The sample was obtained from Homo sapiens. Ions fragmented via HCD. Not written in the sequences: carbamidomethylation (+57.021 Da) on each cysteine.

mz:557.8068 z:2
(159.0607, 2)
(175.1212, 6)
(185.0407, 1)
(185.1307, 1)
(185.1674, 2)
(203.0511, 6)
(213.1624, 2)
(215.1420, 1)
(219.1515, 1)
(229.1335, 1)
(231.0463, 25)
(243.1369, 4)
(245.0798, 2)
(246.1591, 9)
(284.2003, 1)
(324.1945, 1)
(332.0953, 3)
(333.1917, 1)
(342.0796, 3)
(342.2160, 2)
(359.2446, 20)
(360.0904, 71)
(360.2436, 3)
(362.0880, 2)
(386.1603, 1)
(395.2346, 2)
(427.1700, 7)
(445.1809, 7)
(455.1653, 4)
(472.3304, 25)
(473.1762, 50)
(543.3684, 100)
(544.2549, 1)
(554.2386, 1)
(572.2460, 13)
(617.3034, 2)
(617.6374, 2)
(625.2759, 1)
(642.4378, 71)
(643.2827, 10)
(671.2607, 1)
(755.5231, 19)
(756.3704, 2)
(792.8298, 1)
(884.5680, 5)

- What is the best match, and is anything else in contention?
  #1 DDELVAIIAR - highly likely, 90%

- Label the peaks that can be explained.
  175.1212 y1, 185.1307 internal AI, 185.1674 internal LV-28, 213.1624 internal LV, 215.1420 internal EL-28, 229.1335 y2-17, 243.1369 internal EL, 245.0798 internal DE, 246.1591 y2, 284.2003 internal LVA, 342.2160 y3-17, 359.2446 y3, 472.3304 y4, 543.3684 y5, 642.4378 y6, 755.5231 y7, 884.5680 y8